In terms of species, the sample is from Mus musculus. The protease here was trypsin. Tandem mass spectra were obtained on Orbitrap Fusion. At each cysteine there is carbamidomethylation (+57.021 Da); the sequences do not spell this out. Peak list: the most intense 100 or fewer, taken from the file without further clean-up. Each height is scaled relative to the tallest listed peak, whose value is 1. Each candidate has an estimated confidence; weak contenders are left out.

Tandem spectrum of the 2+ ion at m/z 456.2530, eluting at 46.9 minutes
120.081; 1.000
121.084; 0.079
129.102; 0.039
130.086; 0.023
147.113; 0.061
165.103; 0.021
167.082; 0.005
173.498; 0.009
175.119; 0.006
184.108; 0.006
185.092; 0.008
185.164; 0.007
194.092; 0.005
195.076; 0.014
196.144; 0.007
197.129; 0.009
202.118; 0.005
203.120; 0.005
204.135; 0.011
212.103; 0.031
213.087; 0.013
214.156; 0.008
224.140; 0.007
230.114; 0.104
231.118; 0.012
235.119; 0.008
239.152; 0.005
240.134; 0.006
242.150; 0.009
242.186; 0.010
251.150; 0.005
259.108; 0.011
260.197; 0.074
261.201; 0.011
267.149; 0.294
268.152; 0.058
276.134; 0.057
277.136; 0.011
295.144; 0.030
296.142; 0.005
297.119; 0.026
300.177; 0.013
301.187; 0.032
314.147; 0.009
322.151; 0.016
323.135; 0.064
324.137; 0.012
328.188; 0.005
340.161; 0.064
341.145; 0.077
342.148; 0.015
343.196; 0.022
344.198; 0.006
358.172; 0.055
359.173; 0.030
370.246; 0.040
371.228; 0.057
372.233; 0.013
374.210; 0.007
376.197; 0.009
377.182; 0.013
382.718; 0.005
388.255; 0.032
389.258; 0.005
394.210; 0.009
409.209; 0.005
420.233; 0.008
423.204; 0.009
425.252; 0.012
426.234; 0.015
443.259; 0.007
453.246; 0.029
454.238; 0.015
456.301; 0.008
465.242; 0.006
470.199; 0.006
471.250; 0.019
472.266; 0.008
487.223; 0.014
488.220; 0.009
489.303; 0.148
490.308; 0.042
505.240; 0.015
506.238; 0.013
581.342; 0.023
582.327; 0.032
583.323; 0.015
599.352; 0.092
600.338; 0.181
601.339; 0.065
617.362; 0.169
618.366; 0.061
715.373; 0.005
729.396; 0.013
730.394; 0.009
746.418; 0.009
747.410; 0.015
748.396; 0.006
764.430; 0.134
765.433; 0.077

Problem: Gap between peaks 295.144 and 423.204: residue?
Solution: A gap of 128.060 fits glutamine (Q), residue mass 128.059.

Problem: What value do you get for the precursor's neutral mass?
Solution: 910.491 Da, calculated as (m/z − 1.00728) × 2.

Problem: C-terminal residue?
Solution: Lysine, K.

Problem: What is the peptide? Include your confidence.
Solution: FFQTQIK (confident)

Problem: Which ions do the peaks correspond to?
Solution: y1 147.113 | y2 260.197 | y3 388.255 | y4 489.303 | y5 617.362 | y6 764.430 | y6(2+) 382.718 | b2 295.144 | b3 423.204 | y1-H2O 129.102 | y1-NH3 130.086 | y2-H2O 242.186 | y3-H2O 370.246 | y3-NH3 371.228 | y5-H2O 599.352 | y5-NH3 600.338 | y5-H2O(2+) 300.177 | y6-H2O 746.418 | y6-NH3 747.410 | a2 267.149 | internal-QT-CO 202.118 | internal-QT-H2O 212.103 | internal-QI-CO 214.156 | internal-QT 230.114 | internal-QI 242.150 | internal-FQ 276.134 | internal-QTQ-H2O 340.161 | internal-TQI 343.196 | internal-QTQ 358.172 | internal-FQT-H2O 359.173 | internal-FQT 377.182 | internal-FQTQ 505.240 | imm(F) 120.081 | imm(F) 13C 121.084 | internal-QT 13C 231.118 | y2 13C 261.201 | a2 13C 268.152 | internal-FQ 13C 277.136 | internal-TQI 13C 344.198 | y3-NH3 13C 372.233 | y3 13C 389.258 | y4 13C 490.308 | y5-NH3 13C 601.339 | y5 13C 618.366 | y6 13C 765.433